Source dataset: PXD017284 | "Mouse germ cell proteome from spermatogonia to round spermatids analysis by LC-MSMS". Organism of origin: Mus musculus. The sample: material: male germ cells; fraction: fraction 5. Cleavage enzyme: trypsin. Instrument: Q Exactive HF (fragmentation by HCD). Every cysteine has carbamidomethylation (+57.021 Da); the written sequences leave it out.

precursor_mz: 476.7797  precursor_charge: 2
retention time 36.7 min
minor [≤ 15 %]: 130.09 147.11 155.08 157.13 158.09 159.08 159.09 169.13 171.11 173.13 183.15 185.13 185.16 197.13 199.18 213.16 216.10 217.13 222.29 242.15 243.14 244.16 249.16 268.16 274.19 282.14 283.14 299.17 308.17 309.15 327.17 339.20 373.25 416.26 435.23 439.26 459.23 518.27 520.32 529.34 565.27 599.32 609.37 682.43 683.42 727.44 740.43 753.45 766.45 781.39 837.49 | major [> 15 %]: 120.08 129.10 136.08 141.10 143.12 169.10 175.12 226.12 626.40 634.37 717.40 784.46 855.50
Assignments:
y1 +R 175.12
y4 +GAL 416.26
y5 +I 529.34
y6 +P 626.40
y7 +T 727.44
y8 +G 784.46
y9 +A 855.50
b2 +PA 169.10
b3 +G 226.12
b4 +T 327.17
y1-NH3 158.09
y6-NH3 609.37
y8-H2O 766.45
y9-H2O 837.49
b4-H2O 309.15
a2 141.10
a4 299.17
internal IG-CO 143.12
internal AL-CO 157.13
internal GT 159.08
internal IG 171.11
internal AL 185.13
internal IGA 242.15
internal PIG 268.16
internal PIGA 339.20
Peptide call: PAGTPIGALR - 0.99
Precursor error: -5.6 ppm; Intensity explained: 63%; Backbone bonds with an ion: 7 of 9; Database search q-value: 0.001; Protein match: Structural maintenance of chromosomes flexible hinge domain-containing protein 1 (Smchd1, Q6P5D8); Residues: 710-719; Organism: Mus musculus; Order not shown by the fragments: G7-L9